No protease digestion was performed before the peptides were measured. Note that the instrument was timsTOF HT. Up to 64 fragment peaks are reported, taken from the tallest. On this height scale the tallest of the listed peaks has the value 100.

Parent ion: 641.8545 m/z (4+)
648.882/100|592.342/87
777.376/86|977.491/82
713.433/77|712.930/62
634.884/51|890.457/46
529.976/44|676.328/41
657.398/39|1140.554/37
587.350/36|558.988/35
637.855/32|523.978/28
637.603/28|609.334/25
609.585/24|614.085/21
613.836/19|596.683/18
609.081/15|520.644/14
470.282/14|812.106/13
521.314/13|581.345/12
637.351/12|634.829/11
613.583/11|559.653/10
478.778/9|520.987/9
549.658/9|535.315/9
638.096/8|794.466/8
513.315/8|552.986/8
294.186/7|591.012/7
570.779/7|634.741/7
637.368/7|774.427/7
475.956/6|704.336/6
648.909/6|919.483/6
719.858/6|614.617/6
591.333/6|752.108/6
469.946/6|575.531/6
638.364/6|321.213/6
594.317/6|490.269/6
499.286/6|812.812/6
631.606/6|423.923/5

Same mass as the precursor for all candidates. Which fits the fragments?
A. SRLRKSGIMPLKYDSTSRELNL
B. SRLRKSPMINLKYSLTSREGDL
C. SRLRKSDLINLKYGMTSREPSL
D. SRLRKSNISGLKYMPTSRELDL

Answer: B (SRLRKSPMINLKYSLTSREGDL). Matched b and y ions: 4 for A, 18 for B, 12 for C and 2 for D.

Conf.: 99%
Fragment annotation: b5++ at 321.21; b8++ at 478.78; b13+++ at 529.98; b9++ at 535.32; b14+++ at 558.99; y10++ at 570.78; b10++ at 592.34; b15+++ at 596.68; y11++ at 634.83; p-H2O++++ at 637.35; p-NH3++++ at 637.60; p-NH3++++ M+1 at 637.86; b11++ at 648.88; y6 at 676.33; b12++ at 712.93; b12++ M+1 at 713.43; y20+++ at 774.43; y7 at 777.38; b13++ at 794.47; y8 at 890.46; y9 at 977.49; y10 at 1140.55